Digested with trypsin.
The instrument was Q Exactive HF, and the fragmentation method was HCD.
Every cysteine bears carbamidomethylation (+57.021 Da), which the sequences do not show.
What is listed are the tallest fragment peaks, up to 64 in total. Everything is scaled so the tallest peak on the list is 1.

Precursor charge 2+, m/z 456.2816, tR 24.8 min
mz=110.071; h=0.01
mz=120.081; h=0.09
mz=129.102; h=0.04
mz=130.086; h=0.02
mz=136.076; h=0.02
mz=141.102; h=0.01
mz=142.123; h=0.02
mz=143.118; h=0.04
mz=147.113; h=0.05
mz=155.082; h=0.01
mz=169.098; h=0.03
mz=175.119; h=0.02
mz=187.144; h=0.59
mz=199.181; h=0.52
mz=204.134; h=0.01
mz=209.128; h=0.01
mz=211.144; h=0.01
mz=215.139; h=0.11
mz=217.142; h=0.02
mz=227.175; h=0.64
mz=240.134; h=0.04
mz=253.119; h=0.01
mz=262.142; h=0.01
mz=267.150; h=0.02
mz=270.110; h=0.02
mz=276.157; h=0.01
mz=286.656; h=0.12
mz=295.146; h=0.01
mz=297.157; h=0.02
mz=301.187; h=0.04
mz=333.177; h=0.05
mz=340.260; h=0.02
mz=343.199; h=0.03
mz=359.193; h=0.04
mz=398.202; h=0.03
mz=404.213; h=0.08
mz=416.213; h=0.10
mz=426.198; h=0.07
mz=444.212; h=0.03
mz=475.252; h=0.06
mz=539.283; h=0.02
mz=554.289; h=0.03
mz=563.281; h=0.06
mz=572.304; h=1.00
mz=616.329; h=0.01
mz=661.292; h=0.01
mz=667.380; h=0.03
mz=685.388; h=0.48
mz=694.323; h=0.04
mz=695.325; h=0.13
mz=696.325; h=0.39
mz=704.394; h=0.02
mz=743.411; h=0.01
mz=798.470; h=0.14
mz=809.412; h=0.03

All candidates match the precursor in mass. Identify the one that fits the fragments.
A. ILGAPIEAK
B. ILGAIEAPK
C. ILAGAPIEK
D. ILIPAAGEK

Choice D (ILIPAAGEK). Ion matches (b and y): 5 for A, 5 for B, 6 for C and 12 for D.

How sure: 0.99
Fragment assignments: 572.304 = y6, 227.175 = b2, 199.181 = a2, 685.388 = y7, 798.470 = y8, 286.656 = y6^2+, 404.213 = y4, 426.198 = PAAGE internal, 475.252 = y5, 147.113 = y1, 333.177 = y3, 129.102 = y1-H2O, 240.134 = PAA internal, 554.289 = y6-H2O, 169.098 = PA internal, 667.380 = y7-H2O, 343.199 = y7^2+, 297.157 = PAAG internal, 130.086 = y1-NH3, 340.260 = b3, 141.102 = PA-CO internal, 276.157 = y2, 211.144 = IP internal